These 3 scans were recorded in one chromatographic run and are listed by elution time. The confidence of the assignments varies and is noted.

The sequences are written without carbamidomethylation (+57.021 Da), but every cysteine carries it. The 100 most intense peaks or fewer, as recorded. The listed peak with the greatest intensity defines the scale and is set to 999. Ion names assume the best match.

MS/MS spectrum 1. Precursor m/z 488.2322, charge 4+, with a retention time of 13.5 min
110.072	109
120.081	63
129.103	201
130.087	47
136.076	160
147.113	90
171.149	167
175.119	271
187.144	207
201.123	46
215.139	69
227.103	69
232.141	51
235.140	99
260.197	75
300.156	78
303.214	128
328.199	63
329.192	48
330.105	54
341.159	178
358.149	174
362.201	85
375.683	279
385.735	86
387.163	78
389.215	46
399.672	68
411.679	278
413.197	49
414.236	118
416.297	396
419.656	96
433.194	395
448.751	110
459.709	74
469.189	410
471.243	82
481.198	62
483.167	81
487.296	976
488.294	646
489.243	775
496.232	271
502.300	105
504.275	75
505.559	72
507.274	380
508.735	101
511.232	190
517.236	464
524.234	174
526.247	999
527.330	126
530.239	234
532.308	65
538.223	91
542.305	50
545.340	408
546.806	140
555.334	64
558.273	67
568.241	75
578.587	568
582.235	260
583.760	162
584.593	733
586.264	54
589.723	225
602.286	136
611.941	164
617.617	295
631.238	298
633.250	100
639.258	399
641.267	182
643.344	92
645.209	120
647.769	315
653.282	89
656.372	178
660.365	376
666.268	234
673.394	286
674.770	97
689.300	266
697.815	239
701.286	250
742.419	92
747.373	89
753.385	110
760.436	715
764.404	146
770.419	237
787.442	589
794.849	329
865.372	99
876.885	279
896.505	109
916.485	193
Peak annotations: 175.119 = y1+ +R, 303.214 = y2+ +K, 416.297 = y3+ +L, 545.340 = y4+ +E, 673.394 = y5+ +Q, 787.442 = y6+ +N, 916.485 = y7+ +E, 507.274 = y8++ +P, 583.760 = y9++ +D(k), 641.267 = y10++ +D, 697.815 = y11++ +L, 511.232 = y12+++ +H, 794.849 = y13++ +G, 530.239 = y13+++, 584.593 = y14+++ +Y, 617.617 = y15+++ +V, 362.201 = b3+ +VVY, 469.189 = b8++, 582.235 = b10++ +PE, 639.258 = b11++ +N, 527.330 = y4-H2O+, 656.372 = y5-NH3+, 328.199 = y5-H2O++, 770.419 = y6-NH3+, 689.300 = y11-NH3++, 171.149 = a2+, 227.103 = int(PE), 358.149 = int(YGH), 110.072 = imm. H, 136.076 = imm. Y
Putative peptide: VVYGHLDDPENQELKR and a potassium ion in place of a proton (+37.956 Da), position not fixed by the fragments (good)

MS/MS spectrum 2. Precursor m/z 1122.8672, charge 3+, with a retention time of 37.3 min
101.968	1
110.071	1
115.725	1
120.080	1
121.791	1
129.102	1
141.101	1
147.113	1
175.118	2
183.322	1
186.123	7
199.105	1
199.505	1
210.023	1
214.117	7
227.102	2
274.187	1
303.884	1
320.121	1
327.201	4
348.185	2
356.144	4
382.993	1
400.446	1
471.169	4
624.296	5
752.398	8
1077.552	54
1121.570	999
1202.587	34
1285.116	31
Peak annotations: 147.113 = y1+ +K, 348.185 = y3+ +NS, 624.296 = y5+ +FE, 752.398 = y6+ +K, 1202.587 = y10+, 214.117 = b2+ +NV, 327.201 = b3+ +L, 129.102 = y1-H2O+, 186.123 = a2+, 320.121 = int(N(deam)GF), 356.144 = int(PEE), 471.169 = int(PEEN(deam)), 110.071 = imm. H, 120.080 = imm. F
Putative peptide: NVLPEEN(deam)GFIASSANNYDLLGQQHKFENSK isolated at M+2 (speculative) / NVLPEENGFIASSAN(deam)NYDLLGQQHKFENSK isolated at M+2 (speculative) / NVLPEENGFIASSANN(deam)YDLLGQQHKFENSK isolated at M+2 (speculative)

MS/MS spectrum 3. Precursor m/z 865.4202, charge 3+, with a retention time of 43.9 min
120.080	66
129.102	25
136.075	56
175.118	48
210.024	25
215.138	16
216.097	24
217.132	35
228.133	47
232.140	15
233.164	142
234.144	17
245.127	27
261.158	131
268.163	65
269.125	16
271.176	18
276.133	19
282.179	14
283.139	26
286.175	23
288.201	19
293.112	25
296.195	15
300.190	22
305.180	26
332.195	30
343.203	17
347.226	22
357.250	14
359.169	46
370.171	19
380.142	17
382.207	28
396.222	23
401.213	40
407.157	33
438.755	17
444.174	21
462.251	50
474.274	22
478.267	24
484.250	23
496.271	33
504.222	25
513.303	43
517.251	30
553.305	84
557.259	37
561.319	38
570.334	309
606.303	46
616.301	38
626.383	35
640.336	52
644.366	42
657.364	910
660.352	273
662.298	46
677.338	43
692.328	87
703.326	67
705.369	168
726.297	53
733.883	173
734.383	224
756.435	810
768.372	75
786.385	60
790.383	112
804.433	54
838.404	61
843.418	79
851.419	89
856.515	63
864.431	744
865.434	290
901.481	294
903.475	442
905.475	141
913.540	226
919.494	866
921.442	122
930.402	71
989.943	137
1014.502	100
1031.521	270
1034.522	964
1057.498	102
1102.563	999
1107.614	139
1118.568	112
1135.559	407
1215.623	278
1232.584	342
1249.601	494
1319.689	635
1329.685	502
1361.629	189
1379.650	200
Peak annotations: 175.118 = y1+ +R, 288.201 = y2+ +I, 570.334 = y5+ +PNA, 657.364 = y6+ +S, 756.435 = y7+ +V, 919.494 = y8+ +Y, 1034.522 = y9+ +D, 1135.559 = y10+ +T, 1249.601 = y11+ +N, 261.158 = b2+ +IF, 332.195 = b3+ +A, 838.404 = b9+, 271.176 = y2-NH3+, 553.305 = y5-NH3+, 640.336 = y6-NH3+, 901.481 = y8-H2O+, 1232.584 = y11-NH3+, 616.301 = y11-H2O++, 1361.629 = y12-NH3+, 401.213 = b4-H2O+, 921.442 = b10-H2O+, 233.164 = a2+, 215.138 = int(TI), 216.097 = int(NT), 268.163 = int(ATI-H2O), 283.139 = int(PNA), 286.175 = int(ATI), 293.112 = int(YE), 370.171 = int(SPNA), 380.142 = int(TDY), 396.222 = int(PNAI), 120.080 = imm. F, 136.075 = imm. Y
Putative peptide: IFASSFGGATIYENTDYVSPNAIR isolated at M+1 (good) / IFASSFGGATIYEN(deam)TDYVSPNAIR (speculative)

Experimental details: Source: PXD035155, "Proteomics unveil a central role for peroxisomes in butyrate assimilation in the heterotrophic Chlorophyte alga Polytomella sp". The specimen is from Polytomella sp. SAG 198.80. Conditions of this sample: strain: SAG 198.80; material: cells; medium: HAP medium with acetate (1 gC/L); time: exponential growth phase. Enzyme used for proteolysis: trypsin. Data were collected on Q Exactive HF.